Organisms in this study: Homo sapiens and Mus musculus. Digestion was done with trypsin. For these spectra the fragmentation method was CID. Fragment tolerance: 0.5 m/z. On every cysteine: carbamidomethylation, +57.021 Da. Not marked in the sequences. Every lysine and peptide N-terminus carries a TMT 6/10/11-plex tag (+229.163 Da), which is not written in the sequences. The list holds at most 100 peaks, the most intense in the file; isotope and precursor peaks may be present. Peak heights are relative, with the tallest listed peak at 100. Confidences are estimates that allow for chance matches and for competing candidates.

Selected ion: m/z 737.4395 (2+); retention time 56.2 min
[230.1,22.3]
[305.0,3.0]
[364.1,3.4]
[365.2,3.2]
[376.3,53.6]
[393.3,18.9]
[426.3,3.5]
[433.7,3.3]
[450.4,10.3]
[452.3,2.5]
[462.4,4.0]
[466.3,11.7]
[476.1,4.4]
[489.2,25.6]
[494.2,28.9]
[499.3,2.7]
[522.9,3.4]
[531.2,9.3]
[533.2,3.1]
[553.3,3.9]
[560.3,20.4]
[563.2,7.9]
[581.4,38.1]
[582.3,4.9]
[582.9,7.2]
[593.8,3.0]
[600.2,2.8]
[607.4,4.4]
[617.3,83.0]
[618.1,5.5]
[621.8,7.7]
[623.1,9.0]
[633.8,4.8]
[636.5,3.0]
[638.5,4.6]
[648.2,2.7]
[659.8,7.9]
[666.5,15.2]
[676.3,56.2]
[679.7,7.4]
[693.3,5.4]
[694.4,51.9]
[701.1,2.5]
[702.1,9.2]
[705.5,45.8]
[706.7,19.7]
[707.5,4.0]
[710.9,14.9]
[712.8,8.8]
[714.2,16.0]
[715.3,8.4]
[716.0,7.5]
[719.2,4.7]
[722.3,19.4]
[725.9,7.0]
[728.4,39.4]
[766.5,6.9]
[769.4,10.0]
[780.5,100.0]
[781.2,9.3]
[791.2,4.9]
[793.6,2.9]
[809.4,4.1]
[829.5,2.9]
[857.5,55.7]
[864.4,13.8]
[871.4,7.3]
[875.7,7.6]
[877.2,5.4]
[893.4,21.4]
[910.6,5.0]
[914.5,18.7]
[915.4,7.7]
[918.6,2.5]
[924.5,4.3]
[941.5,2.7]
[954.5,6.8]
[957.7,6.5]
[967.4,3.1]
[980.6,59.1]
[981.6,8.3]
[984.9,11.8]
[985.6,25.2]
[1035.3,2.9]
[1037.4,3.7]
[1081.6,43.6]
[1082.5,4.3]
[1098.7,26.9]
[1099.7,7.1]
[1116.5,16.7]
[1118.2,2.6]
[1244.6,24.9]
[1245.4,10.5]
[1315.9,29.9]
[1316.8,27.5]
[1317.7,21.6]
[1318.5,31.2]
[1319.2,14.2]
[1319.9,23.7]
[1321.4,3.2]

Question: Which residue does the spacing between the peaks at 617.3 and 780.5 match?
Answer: The spacing comes out at 163.2. That corresponds to tyrosine (Y), residue mass 163.1.

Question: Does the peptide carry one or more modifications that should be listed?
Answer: No modifications to list.

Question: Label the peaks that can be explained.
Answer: y1 +K at 376.3; y2 +L at 489.2; y3 +A at 560.3; y4 +G at 617.3; y5 +Y at 780.5; y6 +I at 893.4; y7 +S at 980.6; y8 +T at 1081.6; b1 +Y at 393.3; b2 +T at 494.2; b3 +S at 581.4; b4 +I at 694.4; b5 +Y at 857.5; b6 +G at 914.5; b7 +A at 985.6; b8 +L at 1098.7; b3-H2O at 563.2; b4-H2O at 676.3; b7-H2O at 967.4; a2 at 466.3; a3 at 553.3; a5 at 829.5; precursor-H2O++ at 728.4; b3 isotope at 582.3; y4 isotope at 618.1; b6 isotope at 915.4; y7 isotope at 981.6; y8 isotope at 1082.5; b8 isotope at 1099.7

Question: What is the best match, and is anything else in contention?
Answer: YTSIYGALK [almost certain]

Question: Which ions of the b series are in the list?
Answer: b1, b2, b3, b4, b5, b6, b7 and b8.

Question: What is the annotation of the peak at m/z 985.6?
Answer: The peak at m/z 985.6 belongs to b7, i.e. the first 7 residues (YTSIYGA), charge 1+.

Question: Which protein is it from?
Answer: Mitoferrin-1 (SLC25A37, Q9NYZ2, Homo sapiens), residues 84 to 92; number of other genes with the same peptide: 1.

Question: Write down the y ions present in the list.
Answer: y1, y2, y3, y4, y5, y6, y7 and y8.